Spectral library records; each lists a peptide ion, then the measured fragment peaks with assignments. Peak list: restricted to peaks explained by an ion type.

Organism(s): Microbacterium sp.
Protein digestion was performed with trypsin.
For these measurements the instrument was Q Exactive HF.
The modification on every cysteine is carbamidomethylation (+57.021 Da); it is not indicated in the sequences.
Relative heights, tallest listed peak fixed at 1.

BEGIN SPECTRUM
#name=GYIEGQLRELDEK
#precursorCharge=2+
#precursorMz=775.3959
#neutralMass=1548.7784
129.102  0.53 (y1-H2O)
130.086  0.30 (y1-NH3)
136.076  0.29 (imm Y)
147.113  0.46 (y1)
193.097  0.63 (a2)
215.138  0.12 (int IE-CO)
221.092  0.62 (b2)
243.134  0.11 (int IE)
258.145  0.80 (y2-H2O)
276.155  0.70 (y2)
334.176  0.25 (b3)
391.182  0.13 (y3)
504.266  0.03 (y4)
633.314  0.04 (y5)
789.407  0.12 (y6)
902.496  0.12 (y7)
917.486  0.05 (b8)
1030.548  0.05 (y8)
1046.527  0.12 (b9)
1069.571  0.08 (y9-H2O)
1070.532  0.10 (y9-NH3)
1087.572  0.55 (y9)
1131.612  0.05 (a10)
1159.602  0.10 (b10)
1198.608  0.17 (y10-H2O)
1199.591  0.04 (y10-NH3)
1216.619  0.60 (y10)
1274.635  1.00 (b11)
1329.706  0.21 (y11)
1403.664  0.23 (b12)
END SPECTRUM
Reliability: 99%

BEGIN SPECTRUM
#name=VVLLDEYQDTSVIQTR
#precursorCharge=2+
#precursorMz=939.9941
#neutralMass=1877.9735
171.149  0.44 (a2)
175.119  0.12 (y1)
199.144  1.00 (b2)
312.228  0.56 (b3)
404.226  0.17 (y3)
517.308  0.18 (y4)
616.375  0.13 (y5)
919.469  0.19 (y8)
1047.544  0.21 (y9)
1210.604  0.16 (y10)
1211.605  0.23 (y10 isotope)
1454.683  0.17 (y12)
END SPECTRUM
Reliability: 99%